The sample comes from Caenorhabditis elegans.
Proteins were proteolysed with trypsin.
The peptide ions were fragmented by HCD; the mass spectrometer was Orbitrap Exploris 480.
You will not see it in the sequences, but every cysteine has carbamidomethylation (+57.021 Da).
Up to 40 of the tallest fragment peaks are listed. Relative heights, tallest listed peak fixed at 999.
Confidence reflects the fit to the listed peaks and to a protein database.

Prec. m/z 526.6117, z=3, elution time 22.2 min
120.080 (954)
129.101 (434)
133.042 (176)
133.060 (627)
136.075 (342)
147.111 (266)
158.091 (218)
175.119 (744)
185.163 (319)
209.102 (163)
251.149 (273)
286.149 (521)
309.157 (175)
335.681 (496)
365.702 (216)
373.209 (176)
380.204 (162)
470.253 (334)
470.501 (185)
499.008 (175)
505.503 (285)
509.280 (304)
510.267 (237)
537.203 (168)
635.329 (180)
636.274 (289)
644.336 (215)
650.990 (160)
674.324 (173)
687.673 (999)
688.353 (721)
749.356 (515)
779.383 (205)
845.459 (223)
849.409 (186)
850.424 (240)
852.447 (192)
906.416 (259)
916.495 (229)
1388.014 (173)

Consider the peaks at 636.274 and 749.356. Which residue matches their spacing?
The interval measures 113.082 and matches leucine or isoleucine (L/I), residue mass 113.084.

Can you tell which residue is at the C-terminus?
R, that is, arginine.

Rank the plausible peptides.
IHQITHVLVDSCR
How sure: 99%
Next best: none

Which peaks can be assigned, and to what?
* 133.042 = imm(C(cam))
* 158.091 = y1-NH3
* 175.119 = y1
* 251.149 = b2
* 365.702 = b6^2
* 537.203 = y4
* 636.274 = y5
* 749.356 = y6